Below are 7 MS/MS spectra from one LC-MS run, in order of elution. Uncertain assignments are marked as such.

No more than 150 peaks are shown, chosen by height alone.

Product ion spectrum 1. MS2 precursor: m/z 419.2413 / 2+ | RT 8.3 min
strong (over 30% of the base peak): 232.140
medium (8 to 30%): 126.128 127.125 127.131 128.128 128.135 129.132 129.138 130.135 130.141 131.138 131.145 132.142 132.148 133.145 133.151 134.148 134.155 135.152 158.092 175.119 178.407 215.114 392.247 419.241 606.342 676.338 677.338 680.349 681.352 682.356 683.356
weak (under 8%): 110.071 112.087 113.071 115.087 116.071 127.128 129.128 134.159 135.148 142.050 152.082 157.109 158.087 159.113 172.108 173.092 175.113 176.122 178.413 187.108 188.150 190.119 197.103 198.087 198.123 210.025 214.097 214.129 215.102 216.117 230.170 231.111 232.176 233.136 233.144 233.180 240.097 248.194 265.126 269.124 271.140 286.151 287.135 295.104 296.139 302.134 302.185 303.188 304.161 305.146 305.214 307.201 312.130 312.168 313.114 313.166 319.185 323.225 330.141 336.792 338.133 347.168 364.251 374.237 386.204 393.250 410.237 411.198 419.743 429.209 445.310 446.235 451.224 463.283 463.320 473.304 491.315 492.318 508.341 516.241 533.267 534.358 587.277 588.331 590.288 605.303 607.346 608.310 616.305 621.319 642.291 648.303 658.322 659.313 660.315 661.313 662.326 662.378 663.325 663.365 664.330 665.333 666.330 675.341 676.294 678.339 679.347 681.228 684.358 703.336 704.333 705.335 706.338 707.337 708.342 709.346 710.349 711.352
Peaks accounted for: no assignments
First choice: unknown

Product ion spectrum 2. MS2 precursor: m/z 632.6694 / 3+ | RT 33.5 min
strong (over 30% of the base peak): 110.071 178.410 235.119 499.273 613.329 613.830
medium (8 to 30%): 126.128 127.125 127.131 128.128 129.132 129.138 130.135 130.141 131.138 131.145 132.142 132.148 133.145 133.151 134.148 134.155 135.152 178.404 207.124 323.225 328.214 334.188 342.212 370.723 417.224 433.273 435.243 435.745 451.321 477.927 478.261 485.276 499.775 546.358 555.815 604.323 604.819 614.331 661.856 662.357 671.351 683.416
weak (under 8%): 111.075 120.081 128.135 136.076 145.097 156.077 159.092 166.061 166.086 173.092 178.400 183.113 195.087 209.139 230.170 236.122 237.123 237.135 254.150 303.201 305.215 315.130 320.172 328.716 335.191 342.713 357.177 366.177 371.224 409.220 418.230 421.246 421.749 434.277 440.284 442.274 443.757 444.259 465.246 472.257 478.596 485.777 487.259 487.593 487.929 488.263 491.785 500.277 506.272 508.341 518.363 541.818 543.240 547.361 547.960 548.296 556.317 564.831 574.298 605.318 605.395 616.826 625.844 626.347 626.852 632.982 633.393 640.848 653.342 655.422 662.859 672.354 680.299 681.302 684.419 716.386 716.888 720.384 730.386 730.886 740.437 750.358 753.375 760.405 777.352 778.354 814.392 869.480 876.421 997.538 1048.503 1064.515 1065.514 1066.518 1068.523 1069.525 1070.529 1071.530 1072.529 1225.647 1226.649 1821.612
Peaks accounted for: no assignments
First choice: none found

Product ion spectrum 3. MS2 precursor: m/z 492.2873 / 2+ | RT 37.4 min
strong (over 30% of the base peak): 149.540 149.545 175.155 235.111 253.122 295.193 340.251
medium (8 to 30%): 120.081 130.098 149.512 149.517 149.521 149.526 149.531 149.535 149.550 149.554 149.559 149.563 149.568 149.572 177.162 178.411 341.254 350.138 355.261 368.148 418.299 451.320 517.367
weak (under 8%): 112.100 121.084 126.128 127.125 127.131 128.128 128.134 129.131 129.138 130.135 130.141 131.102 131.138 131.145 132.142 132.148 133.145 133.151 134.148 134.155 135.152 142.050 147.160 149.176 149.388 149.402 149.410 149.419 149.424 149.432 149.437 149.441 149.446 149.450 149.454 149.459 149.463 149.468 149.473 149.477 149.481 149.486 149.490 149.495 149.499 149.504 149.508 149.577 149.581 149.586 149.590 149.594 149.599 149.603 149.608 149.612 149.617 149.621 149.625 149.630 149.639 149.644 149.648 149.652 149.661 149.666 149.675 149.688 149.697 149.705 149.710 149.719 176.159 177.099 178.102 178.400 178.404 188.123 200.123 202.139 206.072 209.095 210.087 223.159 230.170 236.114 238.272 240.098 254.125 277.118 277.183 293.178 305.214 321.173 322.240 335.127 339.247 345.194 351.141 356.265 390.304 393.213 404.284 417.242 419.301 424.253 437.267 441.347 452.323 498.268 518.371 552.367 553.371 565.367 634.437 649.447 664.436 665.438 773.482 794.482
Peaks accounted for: no assignments
First choice: unassigned

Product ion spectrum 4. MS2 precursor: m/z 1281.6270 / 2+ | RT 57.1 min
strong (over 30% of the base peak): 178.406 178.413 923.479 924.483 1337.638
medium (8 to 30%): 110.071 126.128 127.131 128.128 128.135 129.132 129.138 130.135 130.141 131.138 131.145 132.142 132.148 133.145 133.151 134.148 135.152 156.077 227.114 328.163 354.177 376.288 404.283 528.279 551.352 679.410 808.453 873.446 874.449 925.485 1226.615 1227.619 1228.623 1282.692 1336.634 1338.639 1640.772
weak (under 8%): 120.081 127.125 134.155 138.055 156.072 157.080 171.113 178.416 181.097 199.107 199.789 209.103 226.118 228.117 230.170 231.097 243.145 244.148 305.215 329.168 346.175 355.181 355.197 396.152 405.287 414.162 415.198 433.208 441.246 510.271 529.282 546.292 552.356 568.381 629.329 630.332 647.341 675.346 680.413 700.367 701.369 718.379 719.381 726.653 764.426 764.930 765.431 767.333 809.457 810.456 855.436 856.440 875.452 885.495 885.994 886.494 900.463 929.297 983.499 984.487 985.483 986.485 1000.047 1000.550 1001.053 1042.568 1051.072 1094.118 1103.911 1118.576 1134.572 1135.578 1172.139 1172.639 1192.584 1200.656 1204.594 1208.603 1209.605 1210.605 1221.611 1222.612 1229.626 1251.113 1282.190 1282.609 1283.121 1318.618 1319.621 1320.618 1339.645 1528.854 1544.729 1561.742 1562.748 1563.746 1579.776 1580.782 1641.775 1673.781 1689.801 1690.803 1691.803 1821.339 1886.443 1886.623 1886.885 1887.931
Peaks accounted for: no assignments
First choice: no peptide assigned

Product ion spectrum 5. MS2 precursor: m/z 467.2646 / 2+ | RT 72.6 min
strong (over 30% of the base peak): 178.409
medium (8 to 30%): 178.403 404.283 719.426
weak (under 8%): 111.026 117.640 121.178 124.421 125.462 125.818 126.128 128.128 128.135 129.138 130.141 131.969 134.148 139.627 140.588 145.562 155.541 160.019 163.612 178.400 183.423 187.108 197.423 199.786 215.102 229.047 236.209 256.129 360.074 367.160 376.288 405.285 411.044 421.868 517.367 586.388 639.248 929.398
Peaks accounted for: no assignments
First choice: unidentified

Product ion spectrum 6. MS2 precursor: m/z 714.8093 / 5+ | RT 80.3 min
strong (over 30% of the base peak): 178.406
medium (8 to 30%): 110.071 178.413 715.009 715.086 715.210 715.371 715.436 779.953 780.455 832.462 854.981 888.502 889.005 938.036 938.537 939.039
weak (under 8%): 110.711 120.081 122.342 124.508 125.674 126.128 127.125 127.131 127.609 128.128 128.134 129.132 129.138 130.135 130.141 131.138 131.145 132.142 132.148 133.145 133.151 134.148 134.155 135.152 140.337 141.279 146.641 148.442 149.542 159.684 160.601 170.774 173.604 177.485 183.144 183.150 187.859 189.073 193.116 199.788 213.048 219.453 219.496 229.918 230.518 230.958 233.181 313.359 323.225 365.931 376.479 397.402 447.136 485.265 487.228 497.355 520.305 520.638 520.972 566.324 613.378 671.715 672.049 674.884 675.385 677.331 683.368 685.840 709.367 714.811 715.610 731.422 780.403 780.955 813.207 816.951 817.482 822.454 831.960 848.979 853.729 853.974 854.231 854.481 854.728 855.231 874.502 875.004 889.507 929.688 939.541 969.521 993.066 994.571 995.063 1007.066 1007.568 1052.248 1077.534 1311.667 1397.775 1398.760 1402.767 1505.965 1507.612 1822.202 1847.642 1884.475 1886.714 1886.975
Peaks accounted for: no assignments
First choice: none found

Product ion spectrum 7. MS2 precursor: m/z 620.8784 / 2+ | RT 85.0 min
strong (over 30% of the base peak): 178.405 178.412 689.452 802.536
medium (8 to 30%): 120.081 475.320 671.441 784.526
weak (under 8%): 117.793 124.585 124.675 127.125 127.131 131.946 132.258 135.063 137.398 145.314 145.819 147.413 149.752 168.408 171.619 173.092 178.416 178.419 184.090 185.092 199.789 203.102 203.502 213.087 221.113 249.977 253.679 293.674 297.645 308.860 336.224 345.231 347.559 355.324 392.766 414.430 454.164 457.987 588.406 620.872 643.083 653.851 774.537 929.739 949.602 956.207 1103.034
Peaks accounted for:
imm(F): 120.081
reporter ion: 127.125
reporter ion: 127.131
y2-H2O: 203.102
y2: 221.113
b2: 475.320
b3: 588.406
b4-H2O: 671.441
b4: 689.452
a5: 774.537
b5-H2O: 784.526
b5: 802.536
b6: 949.602
First choice: [TMTpro]-GLLTLFATT, 0.90
Error: +1.9 ppm

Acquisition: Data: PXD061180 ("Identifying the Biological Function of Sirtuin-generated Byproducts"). Biological source: Homo sapiens. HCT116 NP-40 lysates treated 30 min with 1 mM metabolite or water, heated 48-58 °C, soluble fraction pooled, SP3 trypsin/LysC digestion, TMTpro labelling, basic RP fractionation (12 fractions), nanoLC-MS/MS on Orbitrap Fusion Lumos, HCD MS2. Experimental condition: strain: HCT116; material: cell lysate; extract: soluble fraction after 48-58 °C heat gradient; multiplexed treatments: water control, O-acetyl-ADP-ribose, ADP-ribose, nicotinamide, NAD, AMP (1 mM each). The protein sample was treated with trypsin for digestion. The measurements used Orbitrap Fusion Lumos as the mass spectrometer and HCD for fragmentation.